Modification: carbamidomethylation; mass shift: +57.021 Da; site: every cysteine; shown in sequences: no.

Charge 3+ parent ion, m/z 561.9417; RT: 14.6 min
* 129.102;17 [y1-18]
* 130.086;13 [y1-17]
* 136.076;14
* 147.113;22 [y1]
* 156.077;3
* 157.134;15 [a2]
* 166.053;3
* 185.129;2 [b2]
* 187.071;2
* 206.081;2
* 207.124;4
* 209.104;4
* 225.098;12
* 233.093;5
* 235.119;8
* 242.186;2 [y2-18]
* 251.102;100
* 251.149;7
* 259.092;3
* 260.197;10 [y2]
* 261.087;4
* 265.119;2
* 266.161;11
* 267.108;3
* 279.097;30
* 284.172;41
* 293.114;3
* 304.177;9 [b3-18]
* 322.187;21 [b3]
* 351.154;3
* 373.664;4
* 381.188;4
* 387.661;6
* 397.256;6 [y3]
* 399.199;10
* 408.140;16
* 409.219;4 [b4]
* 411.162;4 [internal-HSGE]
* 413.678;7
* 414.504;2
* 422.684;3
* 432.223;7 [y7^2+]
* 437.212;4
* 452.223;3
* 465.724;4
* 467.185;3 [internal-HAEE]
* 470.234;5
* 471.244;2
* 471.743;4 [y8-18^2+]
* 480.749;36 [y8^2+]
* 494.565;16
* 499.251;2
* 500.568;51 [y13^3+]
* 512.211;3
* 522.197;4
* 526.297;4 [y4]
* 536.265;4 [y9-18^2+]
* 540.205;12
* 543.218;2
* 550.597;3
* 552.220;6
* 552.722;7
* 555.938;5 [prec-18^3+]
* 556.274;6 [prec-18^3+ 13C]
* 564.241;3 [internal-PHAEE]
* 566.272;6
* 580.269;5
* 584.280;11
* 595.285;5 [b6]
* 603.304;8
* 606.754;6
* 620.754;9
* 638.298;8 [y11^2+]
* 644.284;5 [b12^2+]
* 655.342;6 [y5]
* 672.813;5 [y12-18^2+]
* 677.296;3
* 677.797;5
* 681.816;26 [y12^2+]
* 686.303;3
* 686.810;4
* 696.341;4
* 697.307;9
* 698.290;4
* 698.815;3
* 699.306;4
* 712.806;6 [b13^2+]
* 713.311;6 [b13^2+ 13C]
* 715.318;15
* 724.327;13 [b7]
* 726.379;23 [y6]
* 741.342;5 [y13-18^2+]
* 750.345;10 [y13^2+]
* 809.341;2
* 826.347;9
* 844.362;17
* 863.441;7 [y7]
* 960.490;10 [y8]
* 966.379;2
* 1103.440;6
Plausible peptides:
- ALHSGEEPHAEEHLK 99%
Modified residues: none | Formula: C72H110N22O25 | Calculated monoisotopic mass: 1682.8012 Da | Error: +1.2 ppm | Share of listed intensity explained: 42% | Measured neutral mass: 1682.803 Da

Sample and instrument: Sample: Homo sapiens. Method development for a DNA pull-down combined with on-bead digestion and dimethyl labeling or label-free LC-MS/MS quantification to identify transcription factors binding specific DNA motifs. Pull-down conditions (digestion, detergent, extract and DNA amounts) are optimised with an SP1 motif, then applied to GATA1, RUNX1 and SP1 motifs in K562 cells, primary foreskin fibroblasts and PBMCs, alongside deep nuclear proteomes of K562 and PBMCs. Experimental condition: material: peripheral blood mononuclear cell nuclear extract; treatment: none (nuclear proteome); extract: nuclear extract, FASP digest; method: label-free, SAX fractionation; fraction: SAX pH 6. The technique used to fragment the peptides was HCD.